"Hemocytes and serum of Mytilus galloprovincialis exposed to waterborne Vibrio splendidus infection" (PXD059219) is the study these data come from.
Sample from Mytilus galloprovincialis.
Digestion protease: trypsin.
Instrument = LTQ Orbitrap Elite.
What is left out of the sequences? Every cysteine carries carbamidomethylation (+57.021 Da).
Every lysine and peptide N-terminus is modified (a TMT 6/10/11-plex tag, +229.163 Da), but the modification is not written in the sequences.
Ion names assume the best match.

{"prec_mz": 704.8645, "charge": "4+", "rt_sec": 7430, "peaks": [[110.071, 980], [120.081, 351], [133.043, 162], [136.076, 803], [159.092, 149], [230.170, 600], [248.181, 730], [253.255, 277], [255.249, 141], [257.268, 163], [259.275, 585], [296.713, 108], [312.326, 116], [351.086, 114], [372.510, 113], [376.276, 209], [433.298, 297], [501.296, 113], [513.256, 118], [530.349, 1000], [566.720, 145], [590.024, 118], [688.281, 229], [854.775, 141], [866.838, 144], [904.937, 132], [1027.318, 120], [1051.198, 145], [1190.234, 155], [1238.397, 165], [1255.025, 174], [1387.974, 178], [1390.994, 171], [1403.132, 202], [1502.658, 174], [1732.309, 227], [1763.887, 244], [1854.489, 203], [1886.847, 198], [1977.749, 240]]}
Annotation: none
Putative peptide: no confident match